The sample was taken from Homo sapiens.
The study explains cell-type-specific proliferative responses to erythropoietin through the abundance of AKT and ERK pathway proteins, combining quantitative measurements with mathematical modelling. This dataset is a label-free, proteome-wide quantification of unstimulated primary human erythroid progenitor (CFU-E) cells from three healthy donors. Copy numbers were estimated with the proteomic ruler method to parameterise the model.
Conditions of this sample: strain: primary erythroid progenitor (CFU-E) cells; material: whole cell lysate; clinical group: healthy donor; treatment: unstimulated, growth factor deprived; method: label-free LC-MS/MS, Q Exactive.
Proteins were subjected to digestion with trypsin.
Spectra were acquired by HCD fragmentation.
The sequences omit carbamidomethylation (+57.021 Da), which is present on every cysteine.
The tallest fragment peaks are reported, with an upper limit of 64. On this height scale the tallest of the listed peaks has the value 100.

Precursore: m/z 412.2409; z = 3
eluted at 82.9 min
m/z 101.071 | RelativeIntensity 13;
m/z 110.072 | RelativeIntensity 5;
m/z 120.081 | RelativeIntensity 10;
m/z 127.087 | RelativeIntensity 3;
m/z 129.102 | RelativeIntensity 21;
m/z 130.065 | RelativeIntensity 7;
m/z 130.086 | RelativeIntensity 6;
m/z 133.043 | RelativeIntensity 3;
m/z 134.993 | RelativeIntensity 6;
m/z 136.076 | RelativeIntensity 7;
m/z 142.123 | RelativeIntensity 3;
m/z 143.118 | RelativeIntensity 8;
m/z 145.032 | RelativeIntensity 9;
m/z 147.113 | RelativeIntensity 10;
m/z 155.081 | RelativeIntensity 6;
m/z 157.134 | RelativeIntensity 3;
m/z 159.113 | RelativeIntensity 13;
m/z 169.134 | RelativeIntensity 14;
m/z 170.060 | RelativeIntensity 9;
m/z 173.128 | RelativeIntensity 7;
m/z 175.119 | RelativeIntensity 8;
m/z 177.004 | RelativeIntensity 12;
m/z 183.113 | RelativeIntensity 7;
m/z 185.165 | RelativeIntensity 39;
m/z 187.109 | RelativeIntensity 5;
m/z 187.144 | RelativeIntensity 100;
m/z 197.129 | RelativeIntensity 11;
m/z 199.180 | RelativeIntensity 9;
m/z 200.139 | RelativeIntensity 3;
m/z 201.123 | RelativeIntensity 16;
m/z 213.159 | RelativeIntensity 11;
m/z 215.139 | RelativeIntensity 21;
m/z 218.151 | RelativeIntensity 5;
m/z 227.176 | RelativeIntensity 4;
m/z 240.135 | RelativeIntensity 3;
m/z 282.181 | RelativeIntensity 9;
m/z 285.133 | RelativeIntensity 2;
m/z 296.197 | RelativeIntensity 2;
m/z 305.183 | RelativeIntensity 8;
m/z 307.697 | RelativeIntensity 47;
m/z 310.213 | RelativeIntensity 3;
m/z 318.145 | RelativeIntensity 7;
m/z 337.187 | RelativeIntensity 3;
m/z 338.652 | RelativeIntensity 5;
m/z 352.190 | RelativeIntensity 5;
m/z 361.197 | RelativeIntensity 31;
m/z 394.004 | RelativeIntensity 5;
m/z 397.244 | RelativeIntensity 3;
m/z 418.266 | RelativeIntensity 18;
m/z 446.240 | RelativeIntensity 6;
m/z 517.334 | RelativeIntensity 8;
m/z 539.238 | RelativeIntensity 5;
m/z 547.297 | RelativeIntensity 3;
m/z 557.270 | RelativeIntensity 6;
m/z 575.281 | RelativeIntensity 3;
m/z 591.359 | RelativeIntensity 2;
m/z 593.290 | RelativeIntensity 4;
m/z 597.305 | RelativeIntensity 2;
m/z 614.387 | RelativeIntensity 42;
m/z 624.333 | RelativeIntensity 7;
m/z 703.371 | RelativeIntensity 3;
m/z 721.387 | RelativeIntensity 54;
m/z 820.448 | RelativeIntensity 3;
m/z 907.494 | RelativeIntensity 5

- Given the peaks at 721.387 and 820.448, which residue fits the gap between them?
  The gap comes to 99.061. The residue that fits is valine (V), residue mass 99.068.

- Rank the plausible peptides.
  1) TLLSVPGYKEK	0.99

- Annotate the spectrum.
  147.113 = y1, 624.333 = y5, 721.387 = y6, 361.197 = y6(2+), 820.448 = y7, 907.494 = y8, 215.139 = b2, 129.102 = y1-H2O, 130.086 = y1-NH3, 703.371 = y6-H2O, 352.190 = y6-H2O(2+), 197.129 = b2-H2O, 310.213 = b3-H2O, 397.244 = b4-H2O, 187.144 = a2, 318.145 = int. PGY, 446.240 = int. PGYK, 575.281 = int. PGYKE, 136.076 = Y immonium

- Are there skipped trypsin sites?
  The peptide has 1, after K9.

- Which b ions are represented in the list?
  b2.